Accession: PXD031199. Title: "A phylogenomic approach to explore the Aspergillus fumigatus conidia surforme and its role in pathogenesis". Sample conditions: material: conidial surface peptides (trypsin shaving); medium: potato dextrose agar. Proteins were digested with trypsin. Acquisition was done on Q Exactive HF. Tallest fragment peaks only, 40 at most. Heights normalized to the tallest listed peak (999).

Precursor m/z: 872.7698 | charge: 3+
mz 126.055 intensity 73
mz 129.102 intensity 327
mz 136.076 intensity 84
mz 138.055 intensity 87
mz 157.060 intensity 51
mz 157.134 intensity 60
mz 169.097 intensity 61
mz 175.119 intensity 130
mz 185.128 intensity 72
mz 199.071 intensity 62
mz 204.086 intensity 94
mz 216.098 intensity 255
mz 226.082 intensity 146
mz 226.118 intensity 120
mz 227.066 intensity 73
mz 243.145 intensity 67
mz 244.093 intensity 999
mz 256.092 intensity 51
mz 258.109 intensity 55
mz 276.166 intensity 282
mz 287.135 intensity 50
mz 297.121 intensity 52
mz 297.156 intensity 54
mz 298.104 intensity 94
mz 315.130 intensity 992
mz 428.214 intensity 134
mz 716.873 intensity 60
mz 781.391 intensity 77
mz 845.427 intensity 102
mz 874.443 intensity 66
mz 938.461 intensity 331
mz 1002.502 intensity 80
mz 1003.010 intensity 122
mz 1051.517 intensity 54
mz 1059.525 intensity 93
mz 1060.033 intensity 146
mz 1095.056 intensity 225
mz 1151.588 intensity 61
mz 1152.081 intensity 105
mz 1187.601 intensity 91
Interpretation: NEAIANKGEQEIQSGTLSGQRETR
Assignment confidence: 90%
Calculated monoisotopic mass: 2615.2899 Da
Matched intensity: 79%
Bonds covered: 11 of 23
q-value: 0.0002
Order taken from the database: N1-E2, G8-E9, I12-E22
Explained peaks:
ion	m/z
AI-CO internal	157.13
y1+	175.12
AI internal	185.13
a2+	216.10
b2-H2O+	226.08
b2-NH3+	227.07
NK internal	243.15
b2+	244.09
EQ internal	258.11
y2+	276.17
a3+	287.14
b3-H2O+	297.12
b3-NH3+	298.10
b3+	315.13
b4+	428.21
y13++	716.87
y14++	781.39
y15++	845.43
y17++	938.46
y18++	1002.50
y18++ iso1	1003.01
y19++	1059.53
y19++ iso1	1060.03
y20++	1095.06
y21++	1151.59
y21++ iso1	1152.08